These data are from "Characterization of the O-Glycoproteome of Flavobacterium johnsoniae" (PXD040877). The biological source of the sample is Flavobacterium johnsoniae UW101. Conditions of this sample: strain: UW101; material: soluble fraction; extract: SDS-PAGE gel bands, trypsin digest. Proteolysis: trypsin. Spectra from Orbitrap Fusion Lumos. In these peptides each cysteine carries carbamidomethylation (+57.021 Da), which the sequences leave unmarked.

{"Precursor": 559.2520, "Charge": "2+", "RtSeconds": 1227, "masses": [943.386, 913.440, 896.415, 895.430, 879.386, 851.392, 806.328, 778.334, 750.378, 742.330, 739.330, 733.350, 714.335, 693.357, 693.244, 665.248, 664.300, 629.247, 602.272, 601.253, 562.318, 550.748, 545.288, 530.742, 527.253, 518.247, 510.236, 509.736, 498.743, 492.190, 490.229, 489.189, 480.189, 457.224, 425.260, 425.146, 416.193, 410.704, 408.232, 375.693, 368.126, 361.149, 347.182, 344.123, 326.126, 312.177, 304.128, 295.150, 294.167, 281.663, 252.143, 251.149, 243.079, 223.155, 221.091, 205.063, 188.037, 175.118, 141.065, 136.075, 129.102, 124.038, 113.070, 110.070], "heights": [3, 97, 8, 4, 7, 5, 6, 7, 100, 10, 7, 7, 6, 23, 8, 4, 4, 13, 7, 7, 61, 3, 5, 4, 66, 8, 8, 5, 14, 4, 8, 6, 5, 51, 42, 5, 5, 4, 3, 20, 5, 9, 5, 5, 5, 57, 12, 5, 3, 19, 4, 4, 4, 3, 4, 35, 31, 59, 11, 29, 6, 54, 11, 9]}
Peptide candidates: {"GM[+15.9949]YGMHIHR": "99%"}
Modified residues: oxidation on M2; Molecular formula: C47H72N16O12S2; Monoisotopic mass: 1116.4957 Da; Mass error: -5.6 ppm; Explained intensity: 81%; Bond coverage: 8 of 8
Ion assignments:
750.378 y6
913.440 y7
527.253 prec-CH4SO^2
562.318 y4
175.118 y1
312.177 y2
457.224 y7^2
425.260 y3
205.063 b2
136.075 imm Y
693.357 y5
375.693 y6^2
281.663 y4^2
498.743 y8-CH4SO^2
629.247 b6-CH4SO
304.128 b3-CH4SO
141.065 b2-CH4SO
742.330 b7-CH4SO
110.070 imm H
361.149 b4-CH4SO
896.415 y7-NH3
693.244 b6
778.334 a7
879.386 b8-CH4SO
733.350 y6-NH3
806.328 b7
489.189 internal-YGMH
425.146 b4
347.182 y5^2
326.126 internal-GMH
295.150 y2-NH3
368.126 b3
545.288 y4-NH3
530.742 y8^2
251.149 internal-HI
665.248 a6
492.190 b5-CH4SO
221.091 internal-YG
294.167 y2-H2O
943.386 b8
408.232 y3-NH3
223.155 internal-HI-CO